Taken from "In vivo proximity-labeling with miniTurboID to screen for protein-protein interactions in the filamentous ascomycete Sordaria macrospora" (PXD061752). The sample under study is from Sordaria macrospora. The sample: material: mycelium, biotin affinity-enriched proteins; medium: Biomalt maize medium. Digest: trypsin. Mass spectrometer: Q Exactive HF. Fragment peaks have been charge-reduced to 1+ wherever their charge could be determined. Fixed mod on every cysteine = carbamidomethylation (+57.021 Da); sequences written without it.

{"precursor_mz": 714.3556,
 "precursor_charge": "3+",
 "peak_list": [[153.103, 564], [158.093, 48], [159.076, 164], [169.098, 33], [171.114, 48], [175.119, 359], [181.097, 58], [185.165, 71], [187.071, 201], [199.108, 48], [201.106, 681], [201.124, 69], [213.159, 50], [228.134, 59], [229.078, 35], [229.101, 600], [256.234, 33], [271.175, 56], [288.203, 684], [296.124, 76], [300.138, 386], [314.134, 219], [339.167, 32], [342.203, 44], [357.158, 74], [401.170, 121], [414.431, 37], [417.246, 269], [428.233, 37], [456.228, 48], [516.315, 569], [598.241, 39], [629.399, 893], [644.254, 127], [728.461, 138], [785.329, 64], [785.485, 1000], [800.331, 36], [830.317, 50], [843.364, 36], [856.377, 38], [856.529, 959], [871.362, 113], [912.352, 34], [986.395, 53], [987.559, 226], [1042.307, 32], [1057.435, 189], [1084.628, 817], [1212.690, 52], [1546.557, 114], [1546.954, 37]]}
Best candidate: ADPTDSS(fo)QVGAPMAGVLVELR - very weak, 35% or ADPTDS(fo)SQVGAPMAGVLVELR - very weak, 35% or ADPT(fo)DSSQVGAPMAGVLVELR - very weak, 15% or none of these - very weak, 15%
The fragments leave the site open.
Protein match: Pyruvate carboxylase (SMACR_05967, A0A8S8ZUM7) | Protein positions: 1074-1094 | Protein's organism: Sordaria macrospora | Observed mass: 2140.045 Da
Peak assignments, taking the likeliest candidate: 158.093: y1-NH3 | 159.076: a2 | 169.098: internal-AP | 171.114: internal-PT-CO | 175.119: y1 | 181.097: internal-PT-H2O | 185.165: internal-VL-CO | 187.071: b2 | 199.108: internal-PT | 201.106: internal-PM-CO | 213.159: internal-VL | 228.134: internal-QV | 229.101: internal-PM | 271.175: y2-NH3 | 288.203: y2 | 296.124: internal-DPT-H2O | 300.138: internal-APM | 314.134: internal-DPT | 342.203: internal-LVE | 357.158: internal-GAPM | 401.170: internal-PTDS | 417.246: y3 | 456.228: internal-PMAGV | 516.315: y4 | 629.399: y5 | 644.254: internal-PTDSS(fo)Q | 728.461: y6 | 785.485: y7 | 830.317: b8 | 856.529: y8 | 912.352: b9-NH3 | 986.395: b10 | 987.559: y9 | 1057.435: b11 | 1084.628: y10 | 1212.690: y12